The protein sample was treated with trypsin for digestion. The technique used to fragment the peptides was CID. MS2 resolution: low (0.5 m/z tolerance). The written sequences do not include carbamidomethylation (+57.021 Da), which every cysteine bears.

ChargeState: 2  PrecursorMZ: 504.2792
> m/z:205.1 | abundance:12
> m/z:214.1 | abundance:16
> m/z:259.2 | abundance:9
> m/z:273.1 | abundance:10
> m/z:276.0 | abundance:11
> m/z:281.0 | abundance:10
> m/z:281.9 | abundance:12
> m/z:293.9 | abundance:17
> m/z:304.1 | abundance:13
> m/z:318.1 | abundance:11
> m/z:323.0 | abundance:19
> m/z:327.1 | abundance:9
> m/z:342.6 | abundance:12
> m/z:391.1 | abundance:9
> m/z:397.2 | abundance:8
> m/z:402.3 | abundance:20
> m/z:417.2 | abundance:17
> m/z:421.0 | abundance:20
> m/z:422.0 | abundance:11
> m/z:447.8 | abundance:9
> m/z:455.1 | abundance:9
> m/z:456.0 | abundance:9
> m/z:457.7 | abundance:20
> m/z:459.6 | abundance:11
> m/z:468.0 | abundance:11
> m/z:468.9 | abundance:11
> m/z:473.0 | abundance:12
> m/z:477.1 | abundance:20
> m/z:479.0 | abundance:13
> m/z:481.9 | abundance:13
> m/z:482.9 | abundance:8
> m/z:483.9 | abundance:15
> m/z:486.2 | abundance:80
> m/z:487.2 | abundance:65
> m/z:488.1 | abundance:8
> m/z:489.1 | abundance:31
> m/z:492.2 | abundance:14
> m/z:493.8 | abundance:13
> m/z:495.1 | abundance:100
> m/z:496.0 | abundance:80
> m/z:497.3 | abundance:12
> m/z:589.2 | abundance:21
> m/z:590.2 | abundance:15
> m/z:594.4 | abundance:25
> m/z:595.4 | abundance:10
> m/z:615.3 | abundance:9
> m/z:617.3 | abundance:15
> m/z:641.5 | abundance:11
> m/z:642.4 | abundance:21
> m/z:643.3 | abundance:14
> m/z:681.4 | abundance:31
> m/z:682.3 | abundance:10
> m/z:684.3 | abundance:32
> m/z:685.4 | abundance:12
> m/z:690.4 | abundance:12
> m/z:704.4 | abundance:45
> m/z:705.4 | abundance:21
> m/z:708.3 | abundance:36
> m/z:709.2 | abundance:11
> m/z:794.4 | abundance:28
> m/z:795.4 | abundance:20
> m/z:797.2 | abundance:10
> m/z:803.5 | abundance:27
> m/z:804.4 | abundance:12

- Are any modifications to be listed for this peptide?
  No, there is none to report.

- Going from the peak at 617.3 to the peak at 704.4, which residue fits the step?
  gap=87.1; residue=serine (S); residue mass=87.0

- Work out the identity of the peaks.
  - parent-H2O++, 495.1
- y8, 704.4
- y9, 803.5
- y8 isotope, 705.4
- y5, 417.2
- y7, 617.3
- b3, 304.1
- b2, 205.1
- b7, 690.4
- y4, 318.1
- b4, 391.1

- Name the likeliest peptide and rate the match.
  1. GFVSSLVGGGK 0.99